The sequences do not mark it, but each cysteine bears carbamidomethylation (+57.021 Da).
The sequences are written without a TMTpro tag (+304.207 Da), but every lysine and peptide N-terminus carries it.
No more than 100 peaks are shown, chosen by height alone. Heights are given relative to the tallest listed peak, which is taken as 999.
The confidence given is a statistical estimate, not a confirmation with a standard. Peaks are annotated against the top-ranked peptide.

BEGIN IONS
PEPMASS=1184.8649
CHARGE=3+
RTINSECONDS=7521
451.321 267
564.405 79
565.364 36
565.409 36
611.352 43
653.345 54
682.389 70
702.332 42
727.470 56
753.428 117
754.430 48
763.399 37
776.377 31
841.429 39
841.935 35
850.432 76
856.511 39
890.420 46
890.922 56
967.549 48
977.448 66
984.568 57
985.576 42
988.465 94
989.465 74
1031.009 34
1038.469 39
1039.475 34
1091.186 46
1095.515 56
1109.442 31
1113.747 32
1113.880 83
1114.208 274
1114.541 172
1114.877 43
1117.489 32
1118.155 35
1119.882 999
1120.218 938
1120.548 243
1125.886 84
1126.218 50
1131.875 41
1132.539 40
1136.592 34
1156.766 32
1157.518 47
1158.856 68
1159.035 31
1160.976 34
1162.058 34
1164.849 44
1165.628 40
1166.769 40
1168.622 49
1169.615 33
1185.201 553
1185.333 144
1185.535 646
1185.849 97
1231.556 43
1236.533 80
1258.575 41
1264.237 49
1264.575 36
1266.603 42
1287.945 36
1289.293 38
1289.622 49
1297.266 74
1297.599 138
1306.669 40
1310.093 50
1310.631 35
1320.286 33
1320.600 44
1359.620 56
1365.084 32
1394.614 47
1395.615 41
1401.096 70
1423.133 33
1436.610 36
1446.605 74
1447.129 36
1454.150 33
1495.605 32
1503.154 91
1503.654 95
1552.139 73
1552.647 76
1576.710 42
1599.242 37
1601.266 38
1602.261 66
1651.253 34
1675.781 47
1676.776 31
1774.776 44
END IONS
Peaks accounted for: y1 (451.321), y2 (564.405), y2 isotope (565.409), y8-98^2+ (653.345), y8^2+ (702.332), y3 (727.470), y11-98^2+ (841.429), y11-98^2+ isotope (841.935), y4 (856.511), y11^2+ (890.420), y11^2+ isotope (890.922), y5-17 (967.549), y5 (984.568), y5 isotope (985.576), b5 (988.465), b5 isotope (989.465), y14-98^2+ (1031.009), y7-98 (1168.622), y7-98 isotope (1169.615), b7 (1231.556), y7 (1266.603), b8 (1394.614), b8 isotope (1395.615), b10-98 (1576.710), b11-98 (1675.781), b11-98 isotope (1676.776)
ID: YFEEDENYS[Phospho]LVNYVHS[Phospho]DQEYIK (0.98)
Mods: phosphorylation on S9 and phosphorylation on S16
Formula: C142[13C]14H226N30[15N]4O56P2
Theoretical neutral mass: 3551.5708 Da
Error: +0.6 ppm
Matched intensity: 17%
Source protein: ES2 protein, putative (PF3D7_1110900, Q8IIQ3)
Location: 227-248
Taxon: Plasmodium falciparum

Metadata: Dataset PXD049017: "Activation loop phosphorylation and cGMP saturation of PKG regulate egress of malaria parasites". The sample was prepared from Plasmodium falciparum 3D7. Digest: trypsin. Mass spectrometer: Orbitrap Eclipse. Fragmentation method: CID.